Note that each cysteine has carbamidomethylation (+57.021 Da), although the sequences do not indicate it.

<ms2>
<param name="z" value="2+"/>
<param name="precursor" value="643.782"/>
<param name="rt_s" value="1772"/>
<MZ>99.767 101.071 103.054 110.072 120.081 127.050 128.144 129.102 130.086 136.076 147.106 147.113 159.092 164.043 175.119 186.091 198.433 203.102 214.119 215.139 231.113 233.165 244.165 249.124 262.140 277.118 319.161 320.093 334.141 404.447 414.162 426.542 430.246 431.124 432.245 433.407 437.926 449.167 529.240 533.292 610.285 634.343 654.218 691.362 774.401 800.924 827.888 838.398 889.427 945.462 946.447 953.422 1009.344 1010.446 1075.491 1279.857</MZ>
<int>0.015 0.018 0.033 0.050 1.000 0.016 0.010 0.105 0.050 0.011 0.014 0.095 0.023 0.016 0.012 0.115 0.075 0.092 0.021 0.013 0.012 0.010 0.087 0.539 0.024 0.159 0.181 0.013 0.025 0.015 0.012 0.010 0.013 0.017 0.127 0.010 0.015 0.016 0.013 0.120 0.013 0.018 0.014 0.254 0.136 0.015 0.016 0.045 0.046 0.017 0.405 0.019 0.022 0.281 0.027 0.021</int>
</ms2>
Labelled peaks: 147.11 = y(1) +K; 262.14 = y(2) +D; 319.16 = y(3) +G; 432.25 = y(4) +L; 533.29 = y(5) +T; 634.34 = y(6) +T; 691.36 = y(7) +G; 838.40 = y(8) +M(ox); 953.42 = y(9) +N(deam); 1010.45 = y(10) +G; 277.12 = b(2) +FE; 334.14 = b(3) +G; 449.17 = b(4) +N(deam); 129.10 = y(1)-H2O; 130.09 = y(1)-NH3; 774.40 = y(8)-CH4SO; 889.43 = y(9)-CH4SO; 946.45 = y(10)-CH4SO; 1075.49 = y(11)-CH4SO; 249.12 = a(2); 203.10 = TT internal; 215.14 = TL internal; 320.09 = GN(deam)M(ox) internal; 120.08 = imm F
Proposed peptides:
#1 FEGN(deam)M(ox)GTTLGDK [0.99]
Modified residues: deamidation on N4 and oxidation on M5
Monoisotopic mass: 1285.5496 Da
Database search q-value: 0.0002
Protein match: Fructose-bisphosphate aldolase (P53442)
Location: 343-354
Precursor neutral mass: 1285.549 Da
Residues whose order the peaks leave open: F1-E2

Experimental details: The sample comes from Schistosoma mansoni. Sample conditions: material: esophageal fragment; time: adult, 45 days after mouse infection. Digestion protease: trypsin.